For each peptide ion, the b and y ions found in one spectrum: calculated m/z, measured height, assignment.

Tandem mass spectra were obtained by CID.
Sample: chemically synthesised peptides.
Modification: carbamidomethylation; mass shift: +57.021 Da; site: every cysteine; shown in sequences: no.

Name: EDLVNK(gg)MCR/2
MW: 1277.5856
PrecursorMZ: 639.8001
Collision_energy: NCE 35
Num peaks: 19
245.077 6 b2
335.150 23 y2
354.668 3 y4++
358.161 19 b3
411.689 17 y5++
457.229 8 b4
461.223 12 y6++
466.190 40 y3
472.729 2 b7++
517.765 41 y7++
571.272 5 b5
575.279 15 y8++
708.328 23 y4
813.410 7 b6
822.371 100 y5
921.439 18 y6
944.451 6 b7
1034.523 3 y7
1104.481 8 b8

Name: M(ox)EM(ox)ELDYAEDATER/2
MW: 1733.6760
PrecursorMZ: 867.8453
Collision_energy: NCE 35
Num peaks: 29
277.085 7 b2
304.162 5 y2
405.209 14 y3
424.121 9 b3
476.246 17 y4
477.712 2 y8++
535.225 3 y9++
553.163 21 b4
591.273 35 y5
656.289 2 y11++
666.247 26 b5
720.316 46 y6
729.806 8 y12++
781.274 35 b6
791.353 75 y7
794.328 6 y13++
944.338 24 b7
954.416 62 y8
1015.375 20 b8
1069.443 100 y9
1144.417 14 b9
1182.527 34 y10
1259.444 11 b10
1311.570 24 y11
1330.481 12 b11
1431.529 5 b12
1458.605 15 y12
1560.572 4 b13
1587.648 2 y13

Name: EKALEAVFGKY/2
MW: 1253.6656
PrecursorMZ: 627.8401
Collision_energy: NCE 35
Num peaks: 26
182.081 6 y1
258.145 9 b2
310.176 10 y2
329.182 18 b3
342.689 2 y6++
367.198 31 y3
371.211 4 b7++
407.211 1 y7++
442.266 15 b4
444.745 1 b8++
473.256 2 b9++
499.271 4 y9++
514.266 85 y4
537.303 40 b10++
563.319 41 y10++
571.309 25 b5
613.334 31 y5
642.346 7 b6
684.372 58 y6
741.414 36 b7
813.414 55 y7
888.483 26 b8
926.498 40 y8
945.504 18 b9
997.535 100 y9
1073.599 12 b10

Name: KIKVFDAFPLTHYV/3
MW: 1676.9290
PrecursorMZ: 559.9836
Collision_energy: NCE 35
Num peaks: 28
235.178 1 b4++
242.186 3 b2
281.150 4 y2
316.674 1 y5++
365.200 87 y6++
366.226 8 b6++
401.745 5 b7++
418.208 4 y3
438.734 13 y7++
469.350 4 b4
475.279 37 b8++
519.256 7 y4
523.805 9 b9++
531.766 5 y9++
580.347 2 b10++
616.418 5 b5
630.871 2 b11++
632.340 8 y5
699.401 15 b12++
718.882 2 y12++
729.393 100 y6
731.445 11 b6
775.424 11 y13++
780.932 2 b13++
802.482 12 b7
876.461 4 y7
947.499 2 y8
949.551 32 b8

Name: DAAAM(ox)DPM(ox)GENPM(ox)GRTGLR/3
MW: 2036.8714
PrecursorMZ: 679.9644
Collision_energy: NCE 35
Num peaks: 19
258.108 14 b3
329.146 8 b4
330.201 3 y6++
452.245 5 y8++
476.181 10 b5
509.267 14 y9++
573.788 4 y10++
591.208 10 b6
602.373 7 y5
659.395 5 y6
724.343 86 y13++
781.856 73 y14++
835.296 1 b8
847.334 1 b16++
855.374 100 y15++
890.892 97 y16++
892.318 27 b9
926.411 34 y17++
1021.360 3 b10

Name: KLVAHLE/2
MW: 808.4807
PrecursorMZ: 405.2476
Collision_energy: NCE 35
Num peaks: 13
148.060 14 y1
242.186 8 b2
261.145 46 y2
275.179 22 b5++
331.721 37 b6++
341.255 28 b3
398.203 15 y3
412.292 5 b4
469.241 25 y4
549.351 81 b5
568.309 81 y5
662.435 18 b6
681.393 100 y6

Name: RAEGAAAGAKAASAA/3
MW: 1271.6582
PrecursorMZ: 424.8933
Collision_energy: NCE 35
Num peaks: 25
161.092 22 y2
248.124 59 y3
278.646 6 b6++
295.169 6 y7++
314.164 100 b7++
319.161 6 y4
323.680 62 y8++
342.675 47 b8++
357.188 6 b3
359.198 56 y9++
378.193 62 b9++
390.198 44 y5
394.717 9 y10++
414.210 9 b4
442.241 19 b10++
477.759 6 b11++
485.247 12 b5
518.293 31 y6
523.267 12 y13++
556.284 44 b6
558.786 72 y14++
589.330 25 y7
627.321 22 b7
646.352 38 y8
684.342 3 b8

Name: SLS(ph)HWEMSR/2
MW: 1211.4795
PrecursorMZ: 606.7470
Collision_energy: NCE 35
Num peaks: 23
175.119 3 y1
201.123 6 b2
253.094 3 b4++
261.621 4 y4++
262.151 8 y2
346.134 2 b5++
368.122 4 b3
393.191 100 y3
410.655 1 b6++
423.190 34 y6++
476.175 8 b7++
505.181 61 b4
506.689 42 y7++
519.691 14 b8++
522.234 34 y4
563.231 35 y8++
691.260 4 b5
708.313 35 y5
820.303 8 b6
845.372 17 y6
951.343 7 b7
1012.371 5 y7
1038.375 7 b8

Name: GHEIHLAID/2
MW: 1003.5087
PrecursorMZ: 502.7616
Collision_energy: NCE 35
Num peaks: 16
195.088 3 b2
247.129 9 y2
318.166 1 y3
324.130 2 b3
344.182 6 b6++
379.701 60 b7++
431.250 2 y4
436.243 100 b8++
474.251 1 y8++
568.309 2 y5
574.273 4 b5
681.393 2 y6
687.357 7 b6
758.394 32 b7
810.436 6 y7
871.478 2 b8